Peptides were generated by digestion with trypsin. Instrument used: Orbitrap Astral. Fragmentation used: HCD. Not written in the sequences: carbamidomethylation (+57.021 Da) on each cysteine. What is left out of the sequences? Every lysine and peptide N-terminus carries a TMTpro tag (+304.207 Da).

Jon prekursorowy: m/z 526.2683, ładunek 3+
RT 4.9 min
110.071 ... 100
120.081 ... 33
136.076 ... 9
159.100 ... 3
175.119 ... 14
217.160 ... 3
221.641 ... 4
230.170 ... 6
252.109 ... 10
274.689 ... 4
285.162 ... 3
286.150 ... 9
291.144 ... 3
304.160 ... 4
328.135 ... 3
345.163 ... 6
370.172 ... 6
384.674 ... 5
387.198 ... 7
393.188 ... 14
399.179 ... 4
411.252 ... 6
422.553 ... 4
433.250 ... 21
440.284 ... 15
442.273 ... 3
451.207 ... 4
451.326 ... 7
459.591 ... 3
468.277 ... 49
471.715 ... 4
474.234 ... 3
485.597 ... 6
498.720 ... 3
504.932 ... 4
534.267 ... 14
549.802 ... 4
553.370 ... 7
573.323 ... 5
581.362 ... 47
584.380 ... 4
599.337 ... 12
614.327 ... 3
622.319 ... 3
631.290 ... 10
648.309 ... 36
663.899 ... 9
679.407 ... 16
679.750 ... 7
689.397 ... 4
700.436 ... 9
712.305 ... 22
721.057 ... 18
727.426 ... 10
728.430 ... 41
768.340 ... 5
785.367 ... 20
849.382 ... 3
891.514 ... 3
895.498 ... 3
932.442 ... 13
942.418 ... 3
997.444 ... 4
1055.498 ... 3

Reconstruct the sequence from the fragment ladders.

The precursor at m/z 526.2683 with charge 3+ has a neutral mass of 1575.783 Da.

y ladder from the C-terminus, baseline water + proton = 19.018:
y1 175.119: +156.101 = R
y2 304.160: +129.041 = E
y(n) 712.305: +408.145 = a gap of unknown composition
From the final y ion to the whole peptide (MH+): 864.49 = a gap of unknown composition

Stepping through the b ions from the N-terminus, beginning from a proton (1.007):
b1 468.277: +467.270 = Y with the terminal +304.21
b2 581.362: +113.085 = L/I
b3 728.430: +147.068 = F

b 728.430 plus y 712.305 differs from the neutral mass plus two protons by 137.06 = H

The steps fix YLFH[gap 408.145]ER, where a mass stands for residues that they leave open. Each L may be isoleucine.

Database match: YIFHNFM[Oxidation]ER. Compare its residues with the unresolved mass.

Gap 408.145 -> NFM[Oxidation] (408.147)
Peptide mass: 1575.783 Da (calculated).

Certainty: secure
Peaks accounted for:
  175.119 y1
  304.160 y2
  712.305 y5
  498.720 y7(2+)
  468.277 b1
  581.362 b2
  728.430 b3
  433.250 b4(2+)
  286.150 y2-H2O
  387.198 y3-CH4SO
  534.267 y4-CH4SO
  648.309 y5-CH4SO
  785.367 y6-CH4SO
  932.442 y7-CH4SO
  440.284 a1
  553.370 a2
  700.436 a3
  504.932 parent-CH4SO(3+)
  252.109 int(HN)
  399.179 int(FHN)
  110.071 Imm-H
  120.081 Imm-F
  136.076 Imm-Y